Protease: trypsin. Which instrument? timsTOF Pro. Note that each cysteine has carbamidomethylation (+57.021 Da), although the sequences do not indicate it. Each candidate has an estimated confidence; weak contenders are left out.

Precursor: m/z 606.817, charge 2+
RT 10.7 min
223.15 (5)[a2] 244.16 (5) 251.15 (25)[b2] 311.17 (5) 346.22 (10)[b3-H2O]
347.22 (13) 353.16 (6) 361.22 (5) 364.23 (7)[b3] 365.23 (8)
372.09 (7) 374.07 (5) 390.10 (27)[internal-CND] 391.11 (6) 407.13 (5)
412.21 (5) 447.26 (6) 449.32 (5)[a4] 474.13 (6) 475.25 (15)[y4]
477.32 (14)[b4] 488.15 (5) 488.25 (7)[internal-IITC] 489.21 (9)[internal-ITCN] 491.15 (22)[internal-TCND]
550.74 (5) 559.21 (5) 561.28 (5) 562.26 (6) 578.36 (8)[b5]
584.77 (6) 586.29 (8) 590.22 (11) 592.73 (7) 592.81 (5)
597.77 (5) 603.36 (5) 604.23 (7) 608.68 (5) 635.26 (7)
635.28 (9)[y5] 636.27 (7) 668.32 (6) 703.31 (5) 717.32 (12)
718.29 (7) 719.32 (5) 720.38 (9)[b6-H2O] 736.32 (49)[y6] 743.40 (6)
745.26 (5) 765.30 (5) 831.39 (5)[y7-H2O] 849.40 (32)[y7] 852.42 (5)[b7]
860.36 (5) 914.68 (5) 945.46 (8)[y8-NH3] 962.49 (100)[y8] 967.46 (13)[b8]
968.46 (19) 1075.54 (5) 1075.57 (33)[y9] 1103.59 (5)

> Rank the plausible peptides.
HIIITCNDVK, secure

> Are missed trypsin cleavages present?
No site was missed.

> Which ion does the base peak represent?
Ion y8 is the peak at m/z 962.49: the last 8 residues (IITCNDVK), charge 1+.

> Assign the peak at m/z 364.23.
At m/z 364.23: b3, corresponding to the first 3 residues (HII), charge 1+.

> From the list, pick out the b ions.
b2, b3, b4, b5, b7 and b8.